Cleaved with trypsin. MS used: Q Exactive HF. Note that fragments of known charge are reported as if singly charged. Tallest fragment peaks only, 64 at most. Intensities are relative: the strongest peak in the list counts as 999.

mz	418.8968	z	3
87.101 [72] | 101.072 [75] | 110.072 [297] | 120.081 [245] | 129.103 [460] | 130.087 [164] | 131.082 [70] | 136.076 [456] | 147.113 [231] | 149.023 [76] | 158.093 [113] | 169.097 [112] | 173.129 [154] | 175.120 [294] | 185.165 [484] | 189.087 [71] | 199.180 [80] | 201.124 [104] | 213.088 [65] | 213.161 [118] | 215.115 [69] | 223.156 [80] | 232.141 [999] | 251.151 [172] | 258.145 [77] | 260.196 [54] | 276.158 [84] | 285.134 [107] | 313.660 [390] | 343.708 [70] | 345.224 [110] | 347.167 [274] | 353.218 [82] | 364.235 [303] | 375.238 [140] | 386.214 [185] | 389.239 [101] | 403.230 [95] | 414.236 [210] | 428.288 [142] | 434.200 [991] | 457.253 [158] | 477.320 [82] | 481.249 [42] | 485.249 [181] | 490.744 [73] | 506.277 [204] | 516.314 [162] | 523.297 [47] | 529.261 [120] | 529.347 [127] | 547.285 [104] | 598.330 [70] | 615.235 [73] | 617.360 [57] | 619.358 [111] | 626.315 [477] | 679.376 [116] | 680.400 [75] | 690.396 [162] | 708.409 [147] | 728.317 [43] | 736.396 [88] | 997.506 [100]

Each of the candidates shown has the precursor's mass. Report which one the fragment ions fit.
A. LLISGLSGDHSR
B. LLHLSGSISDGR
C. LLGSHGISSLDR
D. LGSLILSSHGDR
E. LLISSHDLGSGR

Answer: B
b and y ion matches: 1 for A, 8 for B, 2 for C, 3 for D and 2 for E.

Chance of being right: 0.99
Fragment ions: 232.14 [y2] | 434.20 [y4] | 364.24 [b3] | 110.07 [immonium H] | 175.12 [y1] | 347.17 [y3] | 690.40 [b7-H2O] | 708.41 [b7] | 158.09 [y1-NH3] | 547.29 [y5] | 477.32 [b4] | 199.18 [a2] | 258.15 [int(LSG)] | 215.12 [y2-NH3]